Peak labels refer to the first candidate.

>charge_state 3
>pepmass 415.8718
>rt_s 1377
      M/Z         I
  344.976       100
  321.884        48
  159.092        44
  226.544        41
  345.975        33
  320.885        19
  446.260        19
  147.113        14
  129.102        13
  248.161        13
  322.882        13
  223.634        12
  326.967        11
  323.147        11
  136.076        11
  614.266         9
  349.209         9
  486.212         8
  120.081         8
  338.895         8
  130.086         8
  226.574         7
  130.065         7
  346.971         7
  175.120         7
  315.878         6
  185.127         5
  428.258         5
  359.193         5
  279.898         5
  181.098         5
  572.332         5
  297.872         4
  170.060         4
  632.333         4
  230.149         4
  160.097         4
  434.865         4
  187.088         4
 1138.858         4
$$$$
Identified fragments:
imm(W) 159.092
y4 446.260
y1 147.113
y1-18 129.102
y2 248.161
y4^2 223.634
b3 323.147
imm(Y) 136.076
b5 614.266
y3 349.209
b4 486.212
y1-17 130.086
y4-18 428.258
y5 632.333
y2-18 230.149
imm(W) M+1 160.097
Best candidate: ANHYQWPTTK
Conf.: very strong
Formula: C57H80N16O16; Mass error: -0.2 ppm; Intensity explained: 34%; Cleavages seen: 7 of 9; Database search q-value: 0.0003; Protein match: T6SS Phospholipase effector Tle1-like catalytic domain-containing protein (FOMPIDRAFT_1022395, S8FQ71); Residues: 237-246

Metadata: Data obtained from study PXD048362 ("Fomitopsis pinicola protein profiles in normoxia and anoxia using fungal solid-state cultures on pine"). The sample was taken from Fomitopsis pinicola. Proteins were digested with trypsin. The instrument used was Orbitrap Exploris 480.